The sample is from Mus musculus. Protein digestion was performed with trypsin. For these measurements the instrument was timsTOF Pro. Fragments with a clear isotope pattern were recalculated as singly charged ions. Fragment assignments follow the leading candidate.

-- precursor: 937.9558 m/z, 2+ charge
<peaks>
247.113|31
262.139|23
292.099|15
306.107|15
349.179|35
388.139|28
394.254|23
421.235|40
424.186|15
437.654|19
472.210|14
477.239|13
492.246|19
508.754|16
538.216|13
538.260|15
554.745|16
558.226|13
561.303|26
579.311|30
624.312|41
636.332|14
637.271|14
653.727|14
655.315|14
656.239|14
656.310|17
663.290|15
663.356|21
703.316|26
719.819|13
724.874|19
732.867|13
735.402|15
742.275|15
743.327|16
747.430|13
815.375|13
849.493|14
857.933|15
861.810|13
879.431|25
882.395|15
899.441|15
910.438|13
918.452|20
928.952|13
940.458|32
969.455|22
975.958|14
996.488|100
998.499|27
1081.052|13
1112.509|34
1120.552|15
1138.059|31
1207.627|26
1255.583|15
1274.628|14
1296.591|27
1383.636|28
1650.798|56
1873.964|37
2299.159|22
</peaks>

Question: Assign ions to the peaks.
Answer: [(349.18, "y3"), (477.24, "y4"), (624.31, "y5"), (899.44, "y7"), (996.49, "y8"), (1296.59, "y11"), (1383.64, "y12"), (1650.80, "y15"), (579.31, "b6"), (636.33, "b7"), (879.43, "b9"), (882.40, "y7-NH3"), (561.30, "b6-H2O"), (928.95, "p-H2O^2")]

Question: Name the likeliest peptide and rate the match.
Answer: [Gln->pyro-Glu]-QLPVASGQDPFQFQSSR (secure, 99%)

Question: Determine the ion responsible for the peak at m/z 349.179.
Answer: mz=349.179; ion=y3; description=the last 3 residues (SSR), charge 1+

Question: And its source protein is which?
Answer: Lamin tail domain-containing protein 2 (Lmntd2, Q0VET5), residues 444 to 460.

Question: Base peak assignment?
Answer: The peak at m/z 996.488 is assigned to y8, which represents the last 8 residues (PFQFQSSR), charge 1+.

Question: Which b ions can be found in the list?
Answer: b6, b7 and b9.